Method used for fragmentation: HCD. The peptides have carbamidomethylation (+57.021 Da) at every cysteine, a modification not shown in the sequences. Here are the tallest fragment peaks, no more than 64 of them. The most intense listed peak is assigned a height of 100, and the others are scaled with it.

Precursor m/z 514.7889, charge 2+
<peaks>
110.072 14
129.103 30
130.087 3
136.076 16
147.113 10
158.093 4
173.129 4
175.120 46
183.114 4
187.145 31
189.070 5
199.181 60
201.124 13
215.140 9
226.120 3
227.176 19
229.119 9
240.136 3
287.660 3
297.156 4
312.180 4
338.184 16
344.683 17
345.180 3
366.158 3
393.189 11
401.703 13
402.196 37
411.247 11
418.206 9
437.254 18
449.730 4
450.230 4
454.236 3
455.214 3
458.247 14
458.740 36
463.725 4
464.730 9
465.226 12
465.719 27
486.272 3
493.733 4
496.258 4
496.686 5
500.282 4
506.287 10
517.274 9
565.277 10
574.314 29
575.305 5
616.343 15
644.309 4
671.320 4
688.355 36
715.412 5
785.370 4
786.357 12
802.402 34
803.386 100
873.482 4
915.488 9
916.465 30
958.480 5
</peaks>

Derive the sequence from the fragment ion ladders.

The precursor m/z of 514.7889 at charge 2+ translates to a neutral mass of 1027.563 Da.

y ions, from the C-terminus, starting at water plus a proton (19.018):
y1 175.120: +156.102 = R
y2 338.184: +163.064 = Y
y3 437.254: +99.070 = V
y4 574.314: +137.060 = H
y5 688.355: +114.041 = N
y6 802.402: +114.047 = N
y7 915.488: +113.086 = L/I
Last y ion to whole peptide (MH+): 113.08 = L/I

It matches ILNNHVYR, which is 1027.556 Da by calculation. Note that the steps do not separate L from I.

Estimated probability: 99%
Assigned peaks: 175.12 -> y1 | 338.18 -> y2 | 437.25 -> y3 | 574.31 -> y4 | 287.66 -> y4^2 | 688.36 -> y5 | 344.68 -> y5^2 | 802.40 -> y6 | 401.70 -> y6^2 | 915.49 -> y7 | 458.25 -> y7^2 | 227.18 -> b2 | 158.09 -> y1-17 | 785.37 -> y6-17 | 393.19 -> y6-17^2 | 449.73 -> y7-17^2 | 575.31 -> b5-17 | 199.18 -> a2 | 465.23 -> int NNHV | 110.07 -> immonium H | 136.08 -> immonium Y | 450.23 -> y7-17^2 13C